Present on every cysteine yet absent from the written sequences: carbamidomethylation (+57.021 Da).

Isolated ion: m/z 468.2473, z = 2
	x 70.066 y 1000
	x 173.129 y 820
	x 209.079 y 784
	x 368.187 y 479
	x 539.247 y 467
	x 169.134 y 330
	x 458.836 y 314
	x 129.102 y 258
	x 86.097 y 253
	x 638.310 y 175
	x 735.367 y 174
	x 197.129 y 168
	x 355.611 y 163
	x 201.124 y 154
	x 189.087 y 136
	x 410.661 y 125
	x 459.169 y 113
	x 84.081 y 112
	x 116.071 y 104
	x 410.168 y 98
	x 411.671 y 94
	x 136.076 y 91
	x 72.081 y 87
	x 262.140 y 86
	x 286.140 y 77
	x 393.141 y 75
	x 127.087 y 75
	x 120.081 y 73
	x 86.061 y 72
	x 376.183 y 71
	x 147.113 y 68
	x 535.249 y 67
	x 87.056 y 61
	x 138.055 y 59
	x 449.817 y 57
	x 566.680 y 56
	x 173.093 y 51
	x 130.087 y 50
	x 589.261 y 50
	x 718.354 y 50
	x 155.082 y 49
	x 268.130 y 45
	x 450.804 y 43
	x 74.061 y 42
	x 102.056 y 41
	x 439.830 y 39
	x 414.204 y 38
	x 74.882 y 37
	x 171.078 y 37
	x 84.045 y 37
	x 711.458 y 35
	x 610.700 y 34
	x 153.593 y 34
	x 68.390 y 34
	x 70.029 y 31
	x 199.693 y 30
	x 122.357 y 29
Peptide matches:
  SLPVYNDK [confident]
Molecular formula: C42H66N10O14
Intensity explained: 61%
Bonds covered: 6 of 7
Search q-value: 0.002
Source protein: Uncharacterized protein (DDB_G0283127, Q54RI2)
Species: Dictyostelium discoideum
Precursor neutral mass: 934.480 Da
Order taken from the database: S1-L2
Labelled peaks: 70.066 -> imm P, 173.129 -> a_2, 368.187 -> y_6^2, 539.247 -> y_4, 169.134 -> int PV-28, 129.102 -> y_1-18, 86.097 -> imm L/I, 638.310 -> y_5, 735.367 -> y_6, 197.129 -> int PV, 201.124 -> b_2, 84.081 -> imm K-17, 136.076 -> imm Y, 72.081 -> imm V, 262.140 -> y_2, 393.141 -> int YND, 376.183 -> y_3, 147.113 -> y_1, 87.056 -> imm N, 130.087 -> y_1-17, 589.261 -> int PVYND

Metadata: Sample organism: Dictyostelium discoideum. The sample: material: culture supernatant (secretome); treatment: starvation; time: 6 h; medium: phosphate buffer-sorbitol with 100 µM CaCl2. The digesting enzyme was trypsin. The mass spectrometer was Q Exactive.